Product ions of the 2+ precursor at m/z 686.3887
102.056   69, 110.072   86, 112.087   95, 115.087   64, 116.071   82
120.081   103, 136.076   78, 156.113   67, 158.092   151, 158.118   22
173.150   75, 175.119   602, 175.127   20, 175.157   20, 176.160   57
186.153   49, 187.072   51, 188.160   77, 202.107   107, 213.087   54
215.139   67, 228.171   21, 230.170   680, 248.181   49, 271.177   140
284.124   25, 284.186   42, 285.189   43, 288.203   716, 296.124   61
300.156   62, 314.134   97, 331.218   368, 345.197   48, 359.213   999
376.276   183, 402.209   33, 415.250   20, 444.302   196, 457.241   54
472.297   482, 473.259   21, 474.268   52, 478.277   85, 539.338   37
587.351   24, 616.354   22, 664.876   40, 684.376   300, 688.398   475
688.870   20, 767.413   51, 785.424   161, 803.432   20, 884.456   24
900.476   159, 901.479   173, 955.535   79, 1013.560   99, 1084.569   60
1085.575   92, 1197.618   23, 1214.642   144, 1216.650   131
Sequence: (+229.16)-ELPDTLGELR (99%)
Mods: a TMT 6/10/11-plex tag on the N-terminus | Error: +1.5 ppm | Explained intensity: 77% | Bonds covered: 9 of 9 | Protein's organism: Mus musculus | Neutral mass: 1370.763 Da | Residues the ladder does not order: none
Fragment annotation: 102.056 -> immonium E, 112.087 -> immonium R-NH3, 158.092 -> y1-NH3, 175.119 -> y1, 187.072 -> internal GE, 213.087 -> internal PD, 215.139 -> internal TL, 230.170 -> tag ion, 271.177 -> y2-NH3, 288.203 -> y2, 296.124 -> internal PDT-H2O, 300.156 -> internal LGE, 314.134 -> internal PDT, 331.218 -> a1, 359.213 -> b1, 444.302 -> a2, 457.241 -> y4-NH3, 472.297 -> b2, 474.268 -> y4, 587.351 -> y5, 684.376 -> b4, 688.398 -> y6, 767.413 -> b5-H2O, 785.424 -> b5, 803.432 -> y7, 900.476 -> y8, 901.479 -> y8 M+1, 955.535 -> b7, 1013.560 -> y9, 1084.569 -> b8

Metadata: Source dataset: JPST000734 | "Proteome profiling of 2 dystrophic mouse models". Source organism: Mus musculus. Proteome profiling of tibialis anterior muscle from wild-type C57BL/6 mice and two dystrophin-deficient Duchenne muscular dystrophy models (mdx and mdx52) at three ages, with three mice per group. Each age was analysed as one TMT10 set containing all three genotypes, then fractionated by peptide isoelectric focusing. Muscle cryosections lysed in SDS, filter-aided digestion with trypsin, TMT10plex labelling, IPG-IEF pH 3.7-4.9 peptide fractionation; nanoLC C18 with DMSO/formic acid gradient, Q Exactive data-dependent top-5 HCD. The sample: strain: C57BL/6 background; material: tibialis anterior muscle; health: mixed: healthy and Duchenne muscular dystrophy models; time: 80 weeks of age; multiplexed genotypes: wild type, mdx, mdx52 (3 mice each); fraction: IEF fraction 20. Proteolytic enzyme: trypsin. Run on Q Exactive, fragmented with HCD.